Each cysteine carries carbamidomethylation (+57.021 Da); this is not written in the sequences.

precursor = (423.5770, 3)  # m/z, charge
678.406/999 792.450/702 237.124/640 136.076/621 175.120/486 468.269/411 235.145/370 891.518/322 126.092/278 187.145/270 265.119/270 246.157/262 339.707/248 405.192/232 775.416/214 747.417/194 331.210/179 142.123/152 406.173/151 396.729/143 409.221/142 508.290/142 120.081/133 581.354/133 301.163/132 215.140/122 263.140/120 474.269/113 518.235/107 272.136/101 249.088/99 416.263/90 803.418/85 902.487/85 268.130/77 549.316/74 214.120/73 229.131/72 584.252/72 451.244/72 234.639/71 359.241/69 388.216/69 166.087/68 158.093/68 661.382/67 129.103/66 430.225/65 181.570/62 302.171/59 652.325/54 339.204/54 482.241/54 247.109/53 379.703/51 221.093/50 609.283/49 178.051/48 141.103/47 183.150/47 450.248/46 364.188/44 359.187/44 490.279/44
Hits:
1. ITYVNPLHGVR	99%
Calculated monoisotopic mass: 1267.7037 Da | Mass error: +4.3 ppm | Cleavages seen: 8 of 10 | Protein: Histone-lysine N-methyltransferase SET5 (SET5, P38890) | Position in protein: 400-410 | Precursor neutral mass: 1267.709 Da | Order not shown by the fragments: I1-T2, G9-V10
Matched peaks: 136.076 is immonium Y | 158.093 is y1-17 | 175.120 is y1 | 187.145 is a2 | 214.120 is int(VN) | 215.140 is b2 | 234.639 is y4^2 | 235.145 is int(YV-28) | 237.124 is int(TY-28) | 247.109 is int(TY-18) | 263.140 is int(YV) | 265.119 is int(TY) | 331.210 is y3 | 339.707 is y6^2 | 364.188 is int(TYV) | 388.216 is y7-17^2 | 396.729 is y7^2 | 451.244 is y4-17 | 468.269 is y4 | 581.354 is y5 | 661.382 is y6-17 | 678.406 is y6 | 792.450 is y7 | 891.518 is y8

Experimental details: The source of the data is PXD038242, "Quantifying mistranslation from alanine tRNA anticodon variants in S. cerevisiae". The sample derives from Saccharomyces cerevisiae. Conditions of this sample: material: cells; medium: medium lacking leucine and uracil. Protease for the digest: trypsin. Spectra from Orbitrap Eclipse, fragmentation method HCD.